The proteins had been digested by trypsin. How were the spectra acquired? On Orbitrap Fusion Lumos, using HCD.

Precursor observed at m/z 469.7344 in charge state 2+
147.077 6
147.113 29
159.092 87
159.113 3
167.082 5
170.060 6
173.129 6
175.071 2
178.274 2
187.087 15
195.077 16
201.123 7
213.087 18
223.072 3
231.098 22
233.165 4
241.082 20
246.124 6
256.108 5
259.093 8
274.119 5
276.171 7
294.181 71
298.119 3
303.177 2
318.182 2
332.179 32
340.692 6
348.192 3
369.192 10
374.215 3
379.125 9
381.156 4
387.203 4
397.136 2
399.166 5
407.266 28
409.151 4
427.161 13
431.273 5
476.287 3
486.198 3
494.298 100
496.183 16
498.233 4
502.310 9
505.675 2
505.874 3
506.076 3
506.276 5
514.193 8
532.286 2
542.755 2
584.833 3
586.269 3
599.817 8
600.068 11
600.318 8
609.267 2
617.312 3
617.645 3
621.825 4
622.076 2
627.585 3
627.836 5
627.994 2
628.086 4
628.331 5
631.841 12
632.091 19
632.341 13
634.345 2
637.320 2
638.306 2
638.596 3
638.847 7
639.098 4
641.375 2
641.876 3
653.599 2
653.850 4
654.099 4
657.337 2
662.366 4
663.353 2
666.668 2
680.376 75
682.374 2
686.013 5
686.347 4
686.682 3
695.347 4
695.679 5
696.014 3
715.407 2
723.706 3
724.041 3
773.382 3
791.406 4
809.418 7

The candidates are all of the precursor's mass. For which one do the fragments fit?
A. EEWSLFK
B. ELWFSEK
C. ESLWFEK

Answer: A
Matching b and y ions: 8 for A, 2 for B and 2 for C.

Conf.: near certain
Fragment matches: 147.113: y1, 159.092: immonium W, 173.129: int. SL-CO, 201.123: int. SL, 231.098: a2, 241.082: b2-H2O, 246.124: int. WS-CO, 256.108: int. WS-H2O, 259.093: b2, 274.119: int. WS, 276.171: y2-H2O, 294.181: y2, 332.179: y5-NH3++, 340.692: y5++, 348.192: int. SLF, 369.192: int. WSL-H2O, 387.203: int. WSL, 407.266: y3, 427.161: b3-H2O, 476.287: y4-H2O, 494.298: y4, 514.193: b4-H2O, 662.366: y5-H2O, 663.353: y5-NH3, 680.376: y5, 791.406: y6-H2O, 809.418: y6